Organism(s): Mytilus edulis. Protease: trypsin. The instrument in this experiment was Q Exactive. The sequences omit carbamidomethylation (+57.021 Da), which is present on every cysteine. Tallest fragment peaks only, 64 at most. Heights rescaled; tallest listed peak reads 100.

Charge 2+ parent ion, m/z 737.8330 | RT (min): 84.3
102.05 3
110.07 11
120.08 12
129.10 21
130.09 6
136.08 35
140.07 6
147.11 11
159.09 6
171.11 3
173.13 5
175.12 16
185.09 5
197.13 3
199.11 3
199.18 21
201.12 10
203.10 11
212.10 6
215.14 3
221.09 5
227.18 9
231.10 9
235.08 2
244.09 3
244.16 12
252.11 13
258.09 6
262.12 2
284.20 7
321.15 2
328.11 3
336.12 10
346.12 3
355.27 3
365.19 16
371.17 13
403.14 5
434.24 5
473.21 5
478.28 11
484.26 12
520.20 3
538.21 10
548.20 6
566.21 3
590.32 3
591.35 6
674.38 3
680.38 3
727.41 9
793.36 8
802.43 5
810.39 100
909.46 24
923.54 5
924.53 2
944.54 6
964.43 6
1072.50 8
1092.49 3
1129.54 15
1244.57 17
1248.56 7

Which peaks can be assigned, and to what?
175.12 y1
810.39 y6
909.46 y7
1072.50 y8
1129.54 y9
1244.57 y10
231.10 b2
346.12 b3
403.14 b4
566.21 b5
793.36 y6-NH3
328.11 b3-H2O
548.20 b5-H2O
203.10 a2
538.21 a5
197.13 internal VP
212.10 internal PN
221.09 internal GY
262.12 internal NF
336.12 internal DGY
473.21 internal PNFN
102.05 Imm-E
120.08 Imm-F
136.08 Imm-Y

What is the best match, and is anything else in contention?
TEDGYVPNFNYR [confident, 98%]

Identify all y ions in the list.
y1, y6, y7, y8, y9 and y10.

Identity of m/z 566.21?
m/z 566.21 is assigned as b5, that is, the first 5 residues (TEDGY), charge 1+.